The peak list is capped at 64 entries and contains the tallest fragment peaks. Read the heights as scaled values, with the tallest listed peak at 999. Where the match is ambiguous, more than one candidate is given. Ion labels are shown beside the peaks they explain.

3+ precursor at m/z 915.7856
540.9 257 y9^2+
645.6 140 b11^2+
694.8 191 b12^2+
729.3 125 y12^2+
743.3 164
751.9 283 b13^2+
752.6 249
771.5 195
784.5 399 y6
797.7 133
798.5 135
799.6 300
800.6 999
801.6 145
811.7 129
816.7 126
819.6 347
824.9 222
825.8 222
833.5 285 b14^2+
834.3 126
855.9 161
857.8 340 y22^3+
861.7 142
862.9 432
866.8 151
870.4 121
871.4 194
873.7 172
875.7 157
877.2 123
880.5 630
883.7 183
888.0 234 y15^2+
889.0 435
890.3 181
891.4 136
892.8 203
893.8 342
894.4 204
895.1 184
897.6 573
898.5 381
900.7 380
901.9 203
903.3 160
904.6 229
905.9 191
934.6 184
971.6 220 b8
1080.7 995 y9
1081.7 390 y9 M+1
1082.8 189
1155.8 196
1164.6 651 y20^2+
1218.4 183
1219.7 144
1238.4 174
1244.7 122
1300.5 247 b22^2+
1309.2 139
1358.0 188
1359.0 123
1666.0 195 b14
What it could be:
* C[Propionamide]PFPSRPDNGFVNYPAKPTLYYK, very low, 35%
Neutral mass: 2744.335 Da

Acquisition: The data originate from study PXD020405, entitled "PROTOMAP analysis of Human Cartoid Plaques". Sample origin: Homo sapiens. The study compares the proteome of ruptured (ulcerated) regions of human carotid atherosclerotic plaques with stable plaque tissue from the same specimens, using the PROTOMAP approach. Experimental condition: material: carotid atherosclerotic plaque tissue; clinical group: carotid atherosclerosis; method: SDS-PAGE in-gel tryptic digest, label-free LC-MS/MS; fraction: gel band 1. The enzyme used for digestion was trypsin. MS2 fragmentation method: CID. Fragment m/z values are accurate only to about 0.5.